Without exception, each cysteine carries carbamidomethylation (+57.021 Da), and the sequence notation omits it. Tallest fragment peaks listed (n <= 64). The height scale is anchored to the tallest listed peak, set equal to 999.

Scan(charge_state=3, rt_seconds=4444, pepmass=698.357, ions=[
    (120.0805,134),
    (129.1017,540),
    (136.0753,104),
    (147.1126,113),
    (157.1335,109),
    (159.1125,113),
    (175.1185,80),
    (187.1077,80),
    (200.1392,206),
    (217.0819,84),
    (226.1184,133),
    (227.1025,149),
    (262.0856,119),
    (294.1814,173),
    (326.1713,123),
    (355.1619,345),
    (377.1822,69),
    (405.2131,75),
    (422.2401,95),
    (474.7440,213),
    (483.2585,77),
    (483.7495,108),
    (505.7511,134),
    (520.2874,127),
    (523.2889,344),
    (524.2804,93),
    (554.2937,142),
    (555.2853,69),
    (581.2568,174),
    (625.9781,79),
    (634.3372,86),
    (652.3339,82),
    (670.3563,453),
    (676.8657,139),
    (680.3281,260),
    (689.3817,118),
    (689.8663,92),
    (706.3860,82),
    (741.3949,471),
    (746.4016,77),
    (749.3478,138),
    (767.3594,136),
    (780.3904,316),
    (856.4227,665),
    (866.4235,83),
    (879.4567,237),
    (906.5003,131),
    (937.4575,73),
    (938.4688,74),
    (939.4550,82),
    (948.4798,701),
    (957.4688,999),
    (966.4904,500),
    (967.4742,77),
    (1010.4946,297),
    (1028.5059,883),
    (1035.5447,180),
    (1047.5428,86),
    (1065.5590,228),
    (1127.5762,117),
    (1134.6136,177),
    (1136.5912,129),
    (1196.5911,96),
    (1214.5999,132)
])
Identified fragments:
147.11  y1 +K
294.18  y2 +F
422.24  y3 +Q
523.29  y4 +T
670.36  y5 +F
741.39  y6 +A
856.42  y7 +D
957.47  y8 +T
1028.51  y9 +A
1127.58  y10 +V
1214.60  y11 +S
200.14  b2 +AK
554.29  b5 +PQE
780.39  b7 +PE
879.46  b8 +V
966.49  b9 +S
483.75  b9^2
1065.56  b10 +V
1136.59  b11 +A
129.10  y1-18
405.21  y3-17
939.46  y8-18
1010.49  y9-18
505.75  y9-18^2
555.29  y10-18^2
1196.59  y11-18
938.47  y17-18^2
948.48  b9-18
474.74  b9-18^2
1047.54  b10-18
524.28  b10-18^2
159.11  int(VS-28)
187.11  int(VS)
217.08  int(TD)
226.12  int(PQ)
227.10  int(EP)
326.17  int(PEV)
355.16  int(PQE)
377.18  int(FTQ)
483.26  int(KPQE)
581.26  int(PQEPE)
680.33  int(PQEPEV)
120.08  immonium F
Best candidate: AKPQEPEVSVATDAFTQFK
Probability correct: 99%
Elemental formula: C94H145N23O31
Calculated monoisotopic mass: 2092.0477 Da
Explained intensity: 82%
Bond coverage: 14 of 18
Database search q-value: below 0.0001
Protein's organism: Pisum sativum
Precursor neutral mass: 2092.049 Da
Stretches of unproven order: A1-K2, P3-E5, P6-E7

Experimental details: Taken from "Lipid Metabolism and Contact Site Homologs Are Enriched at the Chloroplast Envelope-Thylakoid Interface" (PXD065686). This sample is of Lathyrus oleraceus origin. Conditions of this sample: material: chloroplast membrane fraction; extract: sucrose gradient membrane fraction, in-gel tryptic digest. The proteins had been digested by trypsin. Instrument: Orbitrap Eclipse.